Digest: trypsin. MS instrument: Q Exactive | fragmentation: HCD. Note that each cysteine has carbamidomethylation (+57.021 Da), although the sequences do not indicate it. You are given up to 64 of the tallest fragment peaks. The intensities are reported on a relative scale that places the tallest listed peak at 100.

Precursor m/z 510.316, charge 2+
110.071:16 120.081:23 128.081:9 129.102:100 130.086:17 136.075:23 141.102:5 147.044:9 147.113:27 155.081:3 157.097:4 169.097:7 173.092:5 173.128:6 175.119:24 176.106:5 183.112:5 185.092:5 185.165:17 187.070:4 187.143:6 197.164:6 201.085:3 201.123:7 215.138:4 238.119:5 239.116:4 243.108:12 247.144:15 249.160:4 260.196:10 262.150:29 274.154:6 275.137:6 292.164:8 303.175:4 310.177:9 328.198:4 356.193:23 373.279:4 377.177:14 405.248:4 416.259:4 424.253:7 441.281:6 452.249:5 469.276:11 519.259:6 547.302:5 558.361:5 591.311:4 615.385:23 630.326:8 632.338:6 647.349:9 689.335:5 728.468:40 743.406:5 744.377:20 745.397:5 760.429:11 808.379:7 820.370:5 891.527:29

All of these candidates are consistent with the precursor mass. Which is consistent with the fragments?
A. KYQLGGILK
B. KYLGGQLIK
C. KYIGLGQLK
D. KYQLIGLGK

B, which is KYLGGQLIK.

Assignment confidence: 99%
Annotation: 147.113 y1 | 260.196 y2 | 373.279 y3 | 558.361 y5 | 615.385 y6 | 728.468 y7 | 891.527 y8 | 292.164 b2 | 405.248 b3 | 647.349 b6 | 760.429 b7 | 129.102 y1-H2O | 130.086 y1-NH3 | 274.154 b2-H2O | 275.137 b2-NH3 | 630.326 b6-NH3 | 743.406 b7-NH3 | 243.108 int GGQ | 356.193 int LGGQ | 136.075 immonium Y